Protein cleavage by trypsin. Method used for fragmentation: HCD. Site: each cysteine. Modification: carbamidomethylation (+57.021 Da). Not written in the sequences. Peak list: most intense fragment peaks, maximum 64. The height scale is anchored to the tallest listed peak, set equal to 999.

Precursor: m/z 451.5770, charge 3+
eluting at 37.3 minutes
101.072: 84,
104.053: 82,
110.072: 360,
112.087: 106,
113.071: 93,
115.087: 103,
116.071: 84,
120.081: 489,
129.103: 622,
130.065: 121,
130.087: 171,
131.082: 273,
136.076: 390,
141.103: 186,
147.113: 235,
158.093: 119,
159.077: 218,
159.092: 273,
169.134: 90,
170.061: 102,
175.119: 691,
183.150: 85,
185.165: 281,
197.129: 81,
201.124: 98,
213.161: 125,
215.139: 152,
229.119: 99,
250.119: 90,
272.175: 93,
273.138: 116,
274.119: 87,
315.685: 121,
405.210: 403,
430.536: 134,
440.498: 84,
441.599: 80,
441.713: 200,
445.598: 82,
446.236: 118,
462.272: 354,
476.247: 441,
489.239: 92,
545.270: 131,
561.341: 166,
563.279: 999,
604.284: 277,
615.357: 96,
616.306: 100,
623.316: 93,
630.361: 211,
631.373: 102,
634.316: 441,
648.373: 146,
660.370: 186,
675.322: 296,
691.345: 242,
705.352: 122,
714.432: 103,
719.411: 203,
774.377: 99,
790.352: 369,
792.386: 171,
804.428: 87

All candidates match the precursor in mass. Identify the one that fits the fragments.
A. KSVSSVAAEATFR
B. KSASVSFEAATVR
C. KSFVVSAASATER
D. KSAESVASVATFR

(C)

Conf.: 99%
Fragment matches:
563.279: y5
175.119: y1
120.081: Imm-F
476.247: y4
634.316: y6
405.210: y3
462.272: b4
131.082: internal SA-CO
159.077: internal SA
630.361: b6-H2O
719.411: b7
792.386: y8
561.341: b5
648.373: b6
545.270: y5-H2O
705.352: y7
315.685: b6-H2O 2+
158.093: y1-NH3
273.138: y5-H2O 2+
112.087: Imm-R-NH3
616.306: y6-H2O
774.377: y8-H2O